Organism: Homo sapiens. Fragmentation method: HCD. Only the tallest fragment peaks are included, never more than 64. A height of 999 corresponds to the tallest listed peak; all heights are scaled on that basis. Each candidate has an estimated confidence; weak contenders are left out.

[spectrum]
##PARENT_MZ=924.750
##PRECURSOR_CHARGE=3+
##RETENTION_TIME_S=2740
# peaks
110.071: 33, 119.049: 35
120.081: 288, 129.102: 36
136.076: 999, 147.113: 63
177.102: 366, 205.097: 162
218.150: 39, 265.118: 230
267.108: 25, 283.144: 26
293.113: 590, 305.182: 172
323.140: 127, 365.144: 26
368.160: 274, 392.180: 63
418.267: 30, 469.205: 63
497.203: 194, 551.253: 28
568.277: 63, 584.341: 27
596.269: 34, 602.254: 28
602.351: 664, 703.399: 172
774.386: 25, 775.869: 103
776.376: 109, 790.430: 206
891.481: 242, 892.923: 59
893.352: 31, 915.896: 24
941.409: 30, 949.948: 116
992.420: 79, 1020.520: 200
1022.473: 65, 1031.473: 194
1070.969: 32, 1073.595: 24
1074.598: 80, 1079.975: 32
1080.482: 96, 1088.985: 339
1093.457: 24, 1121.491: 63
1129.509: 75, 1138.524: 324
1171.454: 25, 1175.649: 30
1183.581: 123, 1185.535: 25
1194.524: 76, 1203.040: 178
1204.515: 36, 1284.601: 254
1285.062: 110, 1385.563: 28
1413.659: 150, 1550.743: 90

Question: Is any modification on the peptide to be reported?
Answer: No, none.

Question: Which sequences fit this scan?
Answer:
  GFYEVDYNSFHETYETSTPSLSAK (confidence 99%)

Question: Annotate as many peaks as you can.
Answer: 147.113 [y1] | 218.150 [y2] | 305.182 [y3] | 418.267 [y4] | 602.351 [y6] | 703.399 [y7] | 790.430 [y8] | 891.481 [y9] | 1020.520 [y10] | 1183.581 [y11] | 1550.743 [y14] | 775.869 [y14++] | 892.923 [y16++] | 949.948 [y17++] | 1031.473 [y18++] | 1088.985 [y19++] | 1138.524 [y20++] | 1203.040 [y21++] | 205.097 [b2] | 368.160 [b3] | 497.203 [b4] | 596.269 [b5] | 129.102 [y1-H2O] | 584.341 [y6-H2O] | 1022.473 [y18-H2O++] | 1079.975 [y19-H2O++] | 1080.482 [y19-NH3++] | 1129.509 [y20-H2O++] | 1194.524 [y21-NH3++] | 177.102 [a2] | 469.205 [a4] | 568.277 [a5] | 265.118 [TY internal] | 267.108 [HE internal] | 293.113 [YE internal] | 365.144 [YNS internal] | 392.180 [YEV internal] | 110.071 [immonium H] | 120.081 [immonium F] | 136.076 [immonium Y] | 776.376 [y14++ isotope]

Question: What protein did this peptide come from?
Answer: G protein-activated inward rectifier potassium channel 2 (KCNJ6, P48051), residues 345 to 368.

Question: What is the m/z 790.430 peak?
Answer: The annotation at m/z 790.430 is y8, which stands for the last 8 residues (STPSLSAK), charge 1+.